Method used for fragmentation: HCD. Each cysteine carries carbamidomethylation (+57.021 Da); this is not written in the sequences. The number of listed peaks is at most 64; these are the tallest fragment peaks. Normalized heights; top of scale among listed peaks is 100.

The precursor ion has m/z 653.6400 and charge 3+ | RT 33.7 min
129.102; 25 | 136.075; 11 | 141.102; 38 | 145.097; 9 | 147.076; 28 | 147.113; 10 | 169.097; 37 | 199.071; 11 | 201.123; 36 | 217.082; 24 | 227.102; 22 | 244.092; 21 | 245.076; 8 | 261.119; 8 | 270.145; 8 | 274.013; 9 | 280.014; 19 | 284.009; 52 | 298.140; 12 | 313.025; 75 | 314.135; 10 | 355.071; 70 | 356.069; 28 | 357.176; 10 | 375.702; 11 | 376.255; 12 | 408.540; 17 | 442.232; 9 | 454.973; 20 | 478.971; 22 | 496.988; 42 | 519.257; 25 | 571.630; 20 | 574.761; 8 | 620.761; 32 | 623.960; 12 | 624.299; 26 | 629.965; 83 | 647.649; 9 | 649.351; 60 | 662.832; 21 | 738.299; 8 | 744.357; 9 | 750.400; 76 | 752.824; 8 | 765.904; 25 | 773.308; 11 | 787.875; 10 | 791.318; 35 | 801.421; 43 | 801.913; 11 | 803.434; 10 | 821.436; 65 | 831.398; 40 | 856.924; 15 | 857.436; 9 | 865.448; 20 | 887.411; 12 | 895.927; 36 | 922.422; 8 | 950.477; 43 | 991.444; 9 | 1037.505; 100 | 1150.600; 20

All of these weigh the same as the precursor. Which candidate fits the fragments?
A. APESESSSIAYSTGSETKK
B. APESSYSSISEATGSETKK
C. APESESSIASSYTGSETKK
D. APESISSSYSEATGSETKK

B: APESSYSSISEATGSETKK. Matched b and y ions per candidate: 10 for A, 18 for B, 10 for C and 15 for D.

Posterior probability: 90%
Fragment ions:
129.10: y1-H2O
136.08: Imm-Y
141.10: a2
147.11: y1
169.10: b2
199.07: int. ES-H2O
201.12: int. SI
217.08: int. ES
227.10: int. PE
270.15: a3
298.14: b3
314.14: int. PES
375.70: y7 2+
376.26: y3
519.26: y10 2+
629.97: y18 3+
647.65: precursor-H2O 3+
649.35: y6
662.83: y13 2+
744.36: y14 2+
750.40: y7
787.88: y15 2+
791.32: b8-H2O
803.43: y8-H2O
821.44: y8
831.40: y16 2+
887.41: y17-NH3 2+
895.93: y17 2+
922.42: b9
950.48: y9
991.44: b10-H2O
1037.51: y10
1150.60: y11